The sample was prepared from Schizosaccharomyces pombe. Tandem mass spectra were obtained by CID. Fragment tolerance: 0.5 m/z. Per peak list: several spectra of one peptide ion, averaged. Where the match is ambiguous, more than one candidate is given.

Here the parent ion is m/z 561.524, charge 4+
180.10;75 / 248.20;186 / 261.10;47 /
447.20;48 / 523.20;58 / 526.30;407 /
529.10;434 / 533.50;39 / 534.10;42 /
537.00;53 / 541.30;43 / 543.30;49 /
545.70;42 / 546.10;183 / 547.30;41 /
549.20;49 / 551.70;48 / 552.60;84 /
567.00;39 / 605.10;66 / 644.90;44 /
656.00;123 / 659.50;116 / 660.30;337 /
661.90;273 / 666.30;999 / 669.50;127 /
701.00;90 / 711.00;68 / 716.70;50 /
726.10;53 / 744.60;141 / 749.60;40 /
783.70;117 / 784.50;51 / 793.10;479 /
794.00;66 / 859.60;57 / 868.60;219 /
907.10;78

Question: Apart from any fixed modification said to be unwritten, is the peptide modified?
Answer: The answer is yes: oxidation on M2.

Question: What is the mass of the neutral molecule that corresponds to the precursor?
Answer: (m/z − 1.00728) × 4 = 2242.067 Da.

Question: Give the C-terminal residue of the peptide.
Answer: Residue: lysine (K).

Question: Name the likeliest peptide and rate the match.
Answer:
#1 LM(+15.99)GLDLPSGGHLSHGYQTDTK (near certain, 99%)

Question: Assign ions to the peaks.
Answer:
b19^3 666.30
y15^2 793.10
y15^3 529.10
y19^3 661.90
y2 248.20
b5 546.10
y14^2 744.60
b6 659.50
y13^2 701.00
y17^2 907.10
b14^2 716.70
y4-NH3 447.20
b2 261.10

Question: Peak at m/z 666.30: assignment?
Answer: The identity of the m/z 666.30 peak is b19^3: the first 19 residues (LMGLDLPSGGHLSHGYQTD), charge 3+.

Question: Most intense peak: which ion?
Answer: Identity of m/z 666.30: b19^3 - the first 19 residues (LMGLDLPSGGHLSHGYQTD), charge 3+.